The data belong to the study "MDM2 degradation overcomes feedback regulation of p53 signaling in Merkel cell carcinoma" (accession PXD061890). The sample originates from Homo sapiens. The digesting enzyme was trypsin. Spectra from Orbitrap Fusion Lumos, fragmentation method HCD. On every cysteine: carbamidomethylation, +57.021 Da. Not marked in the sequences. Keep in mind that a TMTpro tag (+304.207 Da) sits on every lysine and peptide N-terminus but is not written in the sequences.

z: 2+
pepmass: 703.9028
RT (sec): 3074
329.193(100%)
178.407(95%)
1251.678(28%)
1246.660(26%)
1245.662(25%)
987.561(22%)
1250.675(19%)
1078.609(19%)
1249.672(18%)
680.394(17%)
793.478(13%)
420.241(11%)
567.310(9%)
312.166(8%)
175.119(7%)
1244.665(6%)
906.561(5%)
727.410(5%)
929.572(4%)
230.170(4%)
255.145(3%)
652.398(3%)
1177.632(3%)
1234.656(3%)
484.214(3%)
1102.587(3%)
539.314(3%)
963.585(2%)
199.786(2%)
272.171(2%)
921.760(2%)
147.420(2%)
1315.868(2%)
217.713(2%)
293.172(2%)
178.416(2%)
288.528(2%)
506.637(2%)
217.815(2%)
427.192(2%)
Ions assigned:
175.119 y1 +R
272.171 y2 +P
329.193 y3 +G
727.410 y7
987.561 y9 +FI
420.241 b1 +D
567.310 b2 +F
680.394 b3 +I
793.478 b4 +I
906.561 b5 +L
963.585 b6 +G
1078.609 b7 +N[+0.9840]
255.145 y2-NH3
312.166 y3-NH3
427.192 y4-NH3
484.214 y5-NH3
539.314 a2
652.398 a3
Best hit: DFIILGN[+0.9840]GPR
Match probability: 99%
PTMs: deamidation on N7
Elemental formula: C58[13C]7H104N14[15N]2O18
Explained intensity: 48%
Protein match: Zinc finger protein 462 (ZNF462, Q96JM2)